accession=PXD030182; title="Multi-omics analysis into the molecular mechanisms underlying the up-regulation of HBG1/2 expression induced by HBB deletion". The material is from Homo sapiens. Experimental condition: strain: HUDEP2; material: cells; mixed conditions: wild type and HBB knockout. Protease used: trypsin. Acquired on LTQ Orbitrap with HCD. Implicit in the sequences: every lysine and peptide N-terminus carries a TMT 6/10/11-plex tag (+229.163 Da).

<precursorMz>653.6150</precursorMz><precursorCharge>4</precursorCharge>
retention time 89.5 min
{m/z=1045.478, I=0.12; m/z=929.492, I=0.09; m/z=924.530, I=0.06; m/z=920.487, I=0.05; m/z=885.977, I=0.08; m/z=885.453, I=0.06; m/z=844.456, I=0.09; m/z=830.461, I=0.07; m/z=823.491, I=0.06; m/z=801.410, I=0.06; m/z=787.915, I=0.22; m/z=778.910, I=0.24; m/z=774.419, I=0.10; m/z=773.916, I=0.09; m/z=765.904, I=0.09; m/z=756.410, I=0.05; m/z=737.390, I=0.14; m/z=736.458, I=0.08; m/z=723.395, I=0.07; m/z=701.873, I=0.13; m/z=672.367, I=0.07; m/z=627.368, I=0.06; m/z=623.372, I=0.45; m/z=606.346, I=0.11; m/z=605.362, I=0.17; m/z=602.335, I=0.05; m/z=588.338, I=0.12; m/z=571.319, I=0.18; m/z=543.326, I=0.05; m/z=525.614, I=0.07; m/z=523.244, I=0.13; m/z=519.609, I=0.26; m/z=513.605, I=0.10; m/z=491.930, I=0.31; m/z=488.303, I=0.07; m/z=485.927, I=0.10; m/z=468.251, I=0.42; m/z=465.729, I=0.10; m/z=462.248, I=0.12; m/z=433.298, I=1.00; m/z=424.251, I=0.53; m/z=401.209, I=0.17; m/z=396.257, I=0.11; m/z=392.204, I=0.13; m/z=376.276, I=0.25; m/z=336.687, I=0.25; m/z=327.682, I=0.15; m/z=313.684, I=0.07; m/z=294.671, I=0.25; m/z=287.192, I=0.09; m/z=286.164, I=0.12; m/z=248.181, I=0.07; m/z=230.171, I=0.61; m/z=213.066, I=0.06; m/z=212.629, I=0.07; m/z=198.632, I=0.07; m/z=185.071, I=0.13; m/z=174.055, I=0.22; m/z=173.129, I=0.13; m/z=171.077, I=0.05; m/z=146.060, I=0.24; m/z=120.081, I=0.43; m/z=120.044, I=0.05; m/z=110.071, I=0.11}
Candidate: GHFTEEDKATITSLW(kyn)GK (confidence 0.90)
Modified residues: oxidation to kynurenine on W15; Elemental formula: C109[13C]12H190N25[15N]3O35; Monoisotopic mass: 2610.4262 Da; Share of listed intensity explained: 73%; Bonds covered: 16 of 16; Stretches of unproven order: none
Peak assignments: 110.07 [imm. H] | 120.08 [imm. F] | 212.63 [b2++] | 230.17 [tag ion] | 286.16 [b3++] | 287.19 [b1] | 327.68 [b4-H2O++] | 336.69 [b4++] | 376.28 [y1] | 392.20 [b5-H2O++] | 396.26 [a2] | 401.21 [b5++] | 424.25 [b2] | 433.30 [y2] | 465.73 [b6++] | 468.25 [b8+++] | 491.93 [b9+++] | 523.24 [b7++] | 525.61 [b10+++] | 543.33 [a3] | 571.32 [b3] | 602.34 [int. EDK] | 605.36 [y9++] | 606.35 [y3-NH3] | 623.37 [y3] | 672.37 [b4] | 701.87 [b8++] | 736.46 [y4] | 737.39 [b9++] | 778.91 [b10-H2O++] | 787.92 [b10++] | 801.41 [b5] | 823.49 [y5] | 844.46 [b11++] | 885.98 [b12-H2O++] | 924.53 [y6] | 929.49 [b13-H2O++] | 1045.48 [b7]